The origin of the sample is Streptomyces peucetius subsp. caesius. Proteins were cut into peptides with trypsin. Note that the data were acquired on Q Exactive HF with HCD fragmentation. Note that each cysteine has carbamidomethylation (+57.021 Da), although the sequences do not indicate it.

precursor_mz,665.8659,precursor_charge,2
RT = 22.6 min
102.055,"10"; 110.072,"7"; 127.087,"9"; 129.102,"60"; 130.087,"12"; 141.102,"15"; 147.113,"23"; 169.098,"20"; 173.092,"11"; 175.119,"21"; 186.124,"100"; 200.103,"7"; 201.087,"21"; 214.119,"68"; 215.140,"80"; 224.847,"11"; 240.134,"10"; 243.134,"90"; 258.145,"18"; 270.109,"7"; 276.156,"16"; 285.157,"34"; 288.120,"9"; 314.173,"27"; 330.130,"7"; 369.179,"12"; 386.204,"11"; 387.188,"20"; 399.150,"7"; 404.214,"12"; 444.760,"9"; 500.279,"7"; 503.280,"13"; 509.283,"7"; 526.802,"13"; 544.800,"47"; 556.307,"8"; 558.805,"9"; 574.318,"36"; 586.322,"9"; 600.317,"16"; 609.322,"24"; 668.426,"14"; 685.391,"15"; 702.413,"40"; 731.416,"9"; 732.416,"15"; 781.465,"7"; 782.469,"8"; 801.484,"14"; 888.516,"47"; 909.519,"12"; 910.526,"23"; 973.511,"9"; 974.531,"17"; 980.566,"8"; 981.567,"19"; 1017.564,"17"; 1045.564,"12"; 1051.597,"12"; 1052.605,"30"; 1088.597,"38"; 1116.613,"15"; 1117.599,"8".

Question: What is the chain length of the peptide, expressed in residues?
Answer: 12 residues.

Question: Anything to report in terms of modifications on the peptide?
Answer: None to report.

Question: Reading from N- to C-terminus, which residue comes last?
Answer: K, that is, lysine.

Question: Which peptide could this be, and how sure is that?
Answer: IEAESVKAVQEK
Confidence: 0.99

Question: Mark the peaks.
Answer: 147.113 = y1, 276.156 = y2, 404.214 = y3, 503.280 = y4, 574.318 = y5, 702.413 = y6, 801.484 = y7, 888.516 = y8, 444.760 = y8^2, 1017.564 = y9, 509.283 = y9^2, 1088.597 = y10, 544.800 = y10^2, 609.322 = y11^2, 243.134 = b2, 314.173 = b3, 129.102 = y1-H2O, 130.087 = y1-NH3, 258.145 = y2-H2O, 386.204 = y3-H2O, 387.188 = y3-NH3, 556.307 = y5-H2O, 685.391 = y6-NH3, 500.279 = y9-H2O^2, 600.317 = y11-H2O^2, 215.140 = a2, 173.092 = internal EA-CO, 201.087 = internal EA, 270.109 = internal AES-H2O, 288.120 = internal AES, 330.130 = internal EAE, 102.055 = E immonium

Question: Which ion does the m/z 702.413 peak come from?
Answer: Ion: y6. m/z: 702.413. Corresponds to the last 6 residues (KAVQEK), charge 1+.

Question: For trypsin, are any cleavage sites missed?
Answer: No cut occurred after K7, so the count is 1.